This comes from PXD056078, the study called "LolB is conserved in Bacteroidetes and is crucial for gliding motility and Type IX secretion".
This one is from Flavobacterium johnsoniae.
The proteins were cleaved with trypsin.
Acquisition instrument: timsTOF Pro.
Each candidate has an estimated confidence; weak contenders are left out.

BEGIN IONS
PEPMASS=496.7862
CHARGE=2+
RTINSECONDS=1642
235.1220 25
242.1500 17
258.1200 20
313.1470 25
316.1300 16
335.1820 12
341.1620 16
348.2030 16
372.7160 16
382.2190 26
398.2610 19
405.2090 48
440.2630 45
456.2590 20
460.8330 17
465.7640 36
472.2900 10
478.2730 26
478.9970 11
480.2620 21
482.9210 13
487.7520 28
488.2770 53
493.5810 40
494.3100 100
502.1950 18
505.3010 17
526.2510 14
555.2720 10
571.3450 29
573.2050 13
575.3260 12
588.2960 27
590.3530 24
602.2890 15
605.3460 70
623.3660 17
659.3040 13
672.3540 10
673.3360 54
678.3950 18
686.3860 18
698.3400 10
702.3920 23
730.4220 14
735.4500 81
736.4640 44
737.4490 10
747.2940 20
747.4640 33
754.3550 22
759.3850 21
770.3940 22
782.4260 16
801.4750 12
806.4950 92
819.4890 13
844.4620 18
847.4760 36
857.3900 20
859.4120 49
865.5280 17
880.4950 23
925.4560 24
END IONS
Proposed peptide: WALQPHIK
How sure: highly likely
Next best: none in contention
Mods: none; Calculated monoisotopic mass: 991.5603 Da; Precursor error: -2.5 ppm; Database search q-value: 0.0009; Protein match: LysR family transcriptional regulator, regulator for metE and metH (SAMN05444388_10868, A0A1M5RAV1); Position in protein: 243-250; Precursor neutral mass: 991.558 Da
Ion assignments:
258.1200: b2
348.2030: int. PHI
488.2770: prec-NH3^2+
494.3100: y4
605.3460: y5-NH3
735.4500: y6
806.4950: y7